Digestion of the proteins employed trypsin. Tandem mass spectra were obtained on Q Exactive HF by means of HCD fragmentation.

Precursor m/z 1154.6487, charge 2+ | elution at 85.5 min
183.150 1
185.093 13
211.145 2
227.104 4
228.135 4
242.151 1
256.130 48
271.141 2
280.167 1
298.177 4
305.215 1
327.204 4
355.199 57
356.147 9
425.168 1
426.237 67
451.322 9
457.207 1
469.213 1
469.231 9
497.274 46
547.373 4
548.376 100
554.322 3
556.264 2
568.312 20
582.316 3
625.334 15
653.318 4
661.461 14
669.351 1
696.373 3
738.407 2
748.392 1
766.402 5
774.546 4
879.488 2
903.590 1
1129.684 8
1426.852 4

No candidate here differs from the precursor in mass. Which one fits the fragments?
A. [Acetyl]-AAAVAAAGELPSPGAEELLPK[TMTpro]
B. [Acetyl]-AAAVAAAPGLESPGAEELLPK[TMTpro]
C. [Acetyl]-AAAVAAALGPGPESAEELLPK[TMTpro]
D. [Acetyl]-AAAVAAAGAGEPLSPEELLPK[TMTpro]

Choice D, [Acetyl]-AAAVAAAGAGEPLSPEELLPK[TMTpro].

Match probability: 0.99
Marked peaks:
* 183.150 = int. PL-CO
* 185.093 = b2+
* 211.145 = int. PL
* 227.104 = int. EP
* 228.135 = a3+
* 242.151 = int. AAV
* 256.130 = b3+
* 271.141 = int. AAAG
* 280.167 = int. PLS-H2O
* 298.177 = int. PLS
* 305.215 = tag ion
* 327.204 = a4+
* 355.199 = b4+
* 356.147 = int. PEE
* 426.237 = b5+
* 451.322 = y1+
* 469.231 = int. PEEL
* 497.274 = b6+
* 548.376 = y2+
* 568.312 = b7+
* 582.316 = int. PEELL
* 625.334 = b8+
* 653.318 = int. PLSPEE
* 661.461 = y3+
* 696.373 = b9+
* 774.546 = y4+
* 903.590 = y5+
* 1129.684 = y7+
* 1426.852 = y10+